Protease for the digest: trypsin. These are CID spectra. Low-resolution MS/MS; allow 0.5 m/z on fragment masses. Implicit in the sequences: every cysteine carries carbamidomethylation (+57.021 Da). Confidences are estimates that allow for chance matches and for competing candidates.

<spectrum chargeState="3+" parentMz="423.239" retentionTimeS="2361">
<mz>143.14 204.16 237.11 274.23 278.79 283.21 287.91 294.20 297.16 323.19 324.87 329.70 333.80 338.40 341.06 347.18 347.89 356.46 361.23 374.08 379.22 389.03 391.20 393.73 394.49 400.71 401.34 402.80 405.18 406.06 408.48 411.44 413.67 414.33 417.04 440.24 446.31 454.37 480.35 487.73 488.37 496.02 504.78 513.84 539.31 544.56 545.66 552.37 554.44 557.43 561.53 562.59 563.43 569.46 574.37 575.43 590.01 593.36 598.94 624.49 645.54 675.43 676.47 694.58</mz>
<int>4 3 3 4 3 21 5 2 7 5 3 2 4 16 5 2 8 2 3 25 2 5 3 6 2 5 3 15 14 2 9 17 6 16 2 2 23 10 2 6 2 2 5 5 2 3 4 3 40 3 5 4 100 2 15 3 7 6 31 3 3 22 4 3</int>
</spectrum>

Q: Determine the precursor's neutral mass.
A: With 1.00728 as the proton mass, (m/z − 1.00728) × 3 = 1266.695 Da.

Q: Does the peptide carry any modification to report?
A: Negative.

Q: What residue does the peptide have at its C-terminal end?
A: Lysine, symbol K.

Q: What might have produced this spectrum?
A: AAVHTITQGLEK - confident

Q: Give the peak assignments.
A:
143.14: b2
338.40: y6 2+
347.89: b7 2+
379.22: b4
402.80: b8-H2O 2+
446.31: y4
480.35: b5
554.44: y10-H2O 2+
563.43: y10 2+
574.37: y5
575.43: y5 isotope
593.36: b6
598.94: y11 2+
675.43: y6
676.47: y6 isotope